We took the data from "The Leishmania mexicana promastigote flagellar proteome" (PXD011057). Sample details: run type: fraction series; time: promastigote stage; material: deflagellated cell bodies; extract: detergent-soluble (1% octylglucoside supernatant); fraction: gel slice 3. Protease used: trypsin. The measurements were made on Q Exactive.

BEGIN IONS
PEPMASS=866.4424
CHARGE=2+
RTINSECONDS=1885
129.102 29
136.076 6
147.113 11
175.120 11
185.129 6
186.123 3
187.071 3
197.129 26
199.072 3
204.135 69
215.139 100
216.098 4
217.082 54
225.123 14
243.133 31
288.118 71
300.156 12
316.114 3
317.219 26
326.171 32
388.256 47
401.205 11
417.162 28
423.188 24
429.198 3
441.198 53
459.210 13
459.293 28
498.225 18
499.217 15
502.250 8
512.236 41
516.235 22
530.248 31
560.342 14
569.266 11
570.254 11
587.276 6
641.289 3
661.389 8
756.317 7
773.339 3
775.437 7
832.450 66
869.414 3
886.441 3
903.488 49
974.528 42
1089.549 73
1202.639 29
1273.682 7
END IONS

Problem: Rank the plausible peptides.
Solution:
  EITDALDAAGNTTAAIGK 0.99

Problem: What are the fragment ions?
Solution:
- y(1)-H2O, 129.10
- y(1), 147.11
- int(AL), 185.13
- y(2)-H2O, 186.12
- int(DA), 187.07
- int(TD-H2O), 199.07
- y(2), 204.14
- a(2), 215.14
- int(NT), 216.10
- int(TD), 217.08
- b(2)-H2O, 225.12
- b(2), 243.13
- int(TDA), 288.12
- int(DAL), 300.16
- y(3), 317.22
- b(3)-H2O, 326.17
- y(4), 388.26
- int(ITDA), 401.21
- b(4)-H2O, 441.20
- b(4), 459.21
- y(5), 459.29
- a(5), 502.25
- b(5)-H2O, 512.24
- b(5), 530.25
- y(6), 560.34
- y(7), 661.39
- y(8), 775.44
- y(9), 832.45
- y(10), 903.49
- y(11), 974.53
- y(12), 1089.55
- y(13), 1202.64
- y(14), 1273.68